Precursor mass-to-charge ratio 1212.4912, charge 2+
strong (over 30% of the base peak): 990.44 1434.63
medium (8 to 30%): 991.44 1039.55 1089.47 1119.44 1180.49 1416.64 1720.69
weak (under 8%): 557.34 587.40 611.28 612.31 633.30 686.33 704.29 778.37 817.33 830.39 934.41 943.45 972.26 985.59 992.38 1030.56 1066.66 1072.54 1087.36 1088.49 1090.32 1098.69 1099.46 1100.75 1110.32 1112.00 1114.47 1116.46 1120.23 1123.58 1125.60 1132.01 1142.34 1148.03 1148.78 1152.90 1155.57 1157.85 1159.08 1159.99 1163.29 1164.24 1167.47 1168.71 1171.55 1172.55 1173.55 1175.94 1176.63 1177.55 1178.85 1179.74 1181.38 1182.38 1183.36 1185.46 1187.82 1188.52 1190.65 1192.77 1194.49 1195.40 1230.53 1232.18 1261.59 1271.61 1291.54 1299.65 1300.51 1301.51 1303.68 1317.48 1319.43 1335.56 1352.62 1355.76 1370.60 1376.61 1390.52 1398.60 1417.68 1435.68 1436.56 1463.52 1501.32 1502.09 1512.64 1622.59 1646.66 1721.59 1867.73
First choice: VSC[+57.0215]PIM[+15.9949]PC[+57.0215]SN[+0.9840]ATVPDGEC[+57.0215]C[+57.0215]PR 0.99
Molecular formula: C95H154N28O36S5; Mass error: -0.2 ppm; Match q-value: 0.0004; Protein match: Thrombospondin-1 (THBS1, P07996); Protein positions: 351-371; Order taken from the database: V1-S2, P4-I5, P7-N10, P14-D15, G16-R21
Assigned peaks: b(6)-H2O 686.33, y(6) 778.37, y(8) 990.44, y(8) 13C 991.44, y(18)²⁺ 1039.55, y(9) 1089.47, y(9) 13C 1090.32, y(19)²⁺ 1119.44, y(10) 1190.65, y(11) 1261.59, b(12)-H2O 1317.48, b(12) 1335.56, b(13)-H2O 1416.64, b(13) 1434.63, b(13) 13C 1435.68, y(15) 1720.69, y(15) 13C 1721.59, y(16) 1867.73

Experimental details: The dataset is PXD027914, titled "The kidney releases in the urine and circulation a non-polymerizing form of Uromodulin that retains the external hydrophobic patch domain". Biological source: Homo sapiens. Immunoprecipitation with anti-THP+EHP antibody; urea denaturation, TCEP reduction, chloroacetamide alkylation, PNGase F deglycosylation, trypsin/LysC or chymotrypsin digestion, C18 cleanup; Orbitrap Fusion Lumos (CID or EThcD) or Exploris 480 with FAIMS. Experimental condition: method: Orbitrap Fusion Lumos, trypsin digest, CID. Proteins were subjected to digestion with trypsin. Fragmentation technique: CID. MS2 resolution: low (0.5 m/z tolerance).